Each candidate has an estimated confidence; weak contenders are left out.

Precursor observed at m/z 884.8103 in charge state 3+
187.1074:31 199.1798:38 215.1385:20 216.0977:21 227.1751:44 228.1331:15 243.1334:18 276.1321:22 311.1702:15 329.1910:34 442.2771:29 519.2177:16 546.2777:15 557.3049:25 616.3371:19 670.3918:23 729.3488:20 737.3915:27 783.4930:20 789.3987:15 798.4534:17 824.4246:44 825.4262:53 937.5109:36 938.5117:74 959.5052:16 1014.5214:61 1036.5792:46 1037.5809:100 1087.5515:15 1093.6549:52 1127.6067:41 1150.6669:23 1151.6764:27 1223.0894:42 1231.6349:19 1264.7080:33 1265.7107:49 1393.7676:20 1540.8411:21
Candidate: ILTTNLSQNYTYLLESQLDIGPR, probability 0.90
PTMs: none | Chemical formula: C118H190N30O39 | Theoretical neutral mass: 2651.3806 Da | Precursor mass error: +10.7 ppm | Matched intensity: 30% | Bond coverage: 8 of 22 | Protein match: 28S ribosomal protein S30, mitochondrial (A0A7M7QQU5) | Taxon: Nasonia vitripennis | Measured neutral mass: 2651.409 Da | Order not shown by the fragments: T3-L13, E15-S16, G21-R23
Annotation:
| m/z | ion |
|---|---|
| 1014.52 | y(9) |
| 825.43 | y(14)-H2O++ |
| 227.18 | b(2) |
| 1127.61 | y(10) |
| 199.18 | a(2) |
| 329.19 | y(3) |
| 442.28 | y(4) |
| 557.30 | y(5) |
| 670.39 | y(6) |
| 1231.63 | b(11)-H2O |
| 798.45 | y(7) |

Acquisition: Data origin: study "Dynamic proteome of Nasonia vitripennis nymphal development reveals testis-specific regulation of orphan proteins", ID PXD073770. This sample is of Nasonia vitripennis origin. Digestion enzyme: trypsin. Instrument used: Q Exactive HF.